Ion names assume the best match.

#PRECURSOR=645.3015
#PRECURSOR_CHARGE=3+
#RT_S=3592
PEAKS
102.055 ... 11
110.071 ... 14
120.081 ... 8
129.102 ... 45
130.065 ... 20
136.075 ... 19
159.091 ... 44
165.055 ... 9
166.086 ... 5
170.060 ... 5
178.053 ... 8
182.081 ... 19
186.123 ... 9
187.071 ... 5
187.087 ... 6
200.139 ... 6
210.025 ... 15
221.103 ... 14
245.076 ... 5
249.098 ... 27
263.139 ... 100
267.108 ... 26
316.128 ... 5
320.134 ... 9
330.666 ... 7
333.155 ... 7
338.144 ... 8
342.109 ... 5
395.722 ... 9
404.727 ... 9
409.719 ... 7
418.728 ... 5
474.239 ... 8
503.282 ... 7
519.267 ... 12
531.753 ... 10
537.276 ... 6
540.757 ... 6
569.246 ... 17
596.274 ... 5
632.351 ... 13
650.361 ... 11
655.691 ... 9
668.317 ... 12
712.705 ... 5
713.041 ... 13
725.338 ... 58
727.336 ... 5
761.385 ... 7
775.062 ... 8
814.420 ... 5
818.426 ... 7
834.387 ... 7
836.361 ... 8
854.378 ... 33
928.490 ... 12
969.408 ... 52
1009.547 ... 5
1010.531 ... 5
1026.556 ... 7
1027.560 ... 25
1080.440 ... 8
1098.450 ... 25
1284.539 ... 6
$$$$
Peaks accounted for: 182.081 = y1, 342.109 = y2, 569.246 = y4, 668.317 = y5, 725.338 = y6, 854.378 = y7, 969.408 = y8, 1098.450 = y9, 1284.539 = y10, 834.387 = y14++, 267.108 = b2, 338.144 = b3, 537.276 = b5, 650.361 = b6, 418.728 = b7++, 540.757 = b9++, 836.361 = y7-H2O, 1080.440 = y9-H2O, 249.098 = b2-H2O, 320.134 = b3-H2O, 519.267 = b5-H2O, 632.351 = b6-H2O, 818.426 = b7-H2O, 409.719 = b7-H2O++, 474.239 = b8-H2O++, 531.753 = b9-H2O++, 596.274 = b10-H2O++, 102.055 = a1, 187.071 = EG internal, 200.139 = AK internal, 245.076 = ED internal, 316.128 = WE internal, 110.071 = immonium H, 136.075 = immonium Y, 159.091 = immonium W
Hits:
1) EHAKALWEDEGVRAC(cam)Y	99%
Calculated monoisotopic mass: 1932.8788 Da
Precursor error: +2.0 ppm
Explained intensity: 57%
Backbone bonds with an ion: 12 of 15
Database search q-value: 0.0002
Source protein: Guanine nucleotide-binding protein G(s) subunit alpha isoforms short (GNAS, P63092)
Residues: 148-163
Species: Homo sapiens
Neutral mass: 1932.883 Da

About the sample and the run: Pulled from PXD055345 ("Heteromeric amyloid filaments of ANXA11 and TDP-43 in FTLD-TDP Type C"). The sample was prepared from Homo sapiens. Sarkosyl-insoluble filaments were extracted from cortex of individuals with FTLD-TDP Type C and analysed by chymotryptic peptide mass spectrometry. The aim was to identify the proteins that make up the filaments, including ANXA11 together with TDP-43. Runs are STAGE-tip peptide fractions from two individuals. Recorded for this sample: material: prefrontal cortex, sarkosyl-insoluble filament extract; clinical group: FTLD-TDP type C; extract: sarkosyl-insoluble, chymotrypsin digest; fraction: 3. Proteins were digested with chymotrypsin. MS2 spectra: HCD, acquired on Q Exactive Plus.